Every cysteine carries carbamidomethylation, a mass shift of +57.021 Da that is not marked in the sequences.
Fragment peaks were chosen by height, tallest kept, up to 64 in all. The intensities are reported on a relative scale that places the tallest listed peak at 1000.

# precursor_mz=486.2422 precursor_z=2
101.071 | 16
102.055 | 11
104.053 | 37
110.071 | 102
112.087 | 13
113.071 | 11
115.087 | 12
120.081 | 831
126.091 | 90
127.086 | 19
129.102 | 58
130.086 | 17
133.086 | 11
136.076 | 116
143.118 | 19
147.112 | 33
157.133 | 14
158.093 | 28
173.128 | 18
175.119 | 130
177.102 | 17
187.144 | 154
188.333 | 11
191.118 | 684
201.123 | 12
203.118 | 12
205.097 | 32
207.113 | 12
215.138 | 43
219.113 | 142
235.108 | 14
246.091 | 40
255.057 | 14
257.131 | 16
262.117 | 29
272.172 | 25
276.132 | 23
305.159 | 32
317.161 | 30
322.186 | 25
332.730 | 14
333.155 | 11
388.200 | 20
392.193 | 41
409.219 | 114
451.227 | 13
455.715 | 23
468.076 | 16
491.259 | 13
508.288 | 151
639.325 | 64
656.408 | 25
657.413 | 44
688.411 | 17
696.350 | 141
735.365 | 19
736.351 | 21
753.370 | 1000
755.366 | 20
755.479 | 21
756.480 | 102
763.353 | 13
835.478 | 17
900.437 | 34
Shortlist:
1. AFGGMVSFR - 0.99
Theoretical neutral mass: 970.4695 Da
Mass error: +0.4 ppm
Intensity explained: 75%
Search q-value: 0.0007
Taxon: Streptomyces coelicolor
Observed mass: 970.470 Da
Order not shown by the fragments: none
Peak labels: y7 753.370 | imm. F 120.081 | a2 191.118 | y4 508.288 | b2 219.113 | y6 696.350 | y1 175.119 | y3 409.219 | y5 639.325 | y3-NH3 392.193 | internal GGM 246.091 | imm. M 104.053 | y8 900.437 | internal FG 205.097 | y2-NH3 305.159 | internal FGG 262.117 | y1-NH3 158.093 | y2 322.186 | b3 276.132 | y7-H2O 735.365 | internal FG-CO 177.102 | internal SF 235.108 | y4-NH3 491.259 | imm. R-NH3 112.087 | internal SF-CO 207.113 | b4 333.155

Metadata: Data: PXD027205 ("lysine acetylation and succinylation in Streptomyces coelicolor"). Sample origin: Streptomyces coelicolor. Sample details: strain: M145; material: mycelium cells; medium: TSB with 50 mM glucose; time: log phase, 2 days. The proteins had been digested by trypsin. The fragmentation method was HCD, and the measurements were made on Q Exactive HF-X.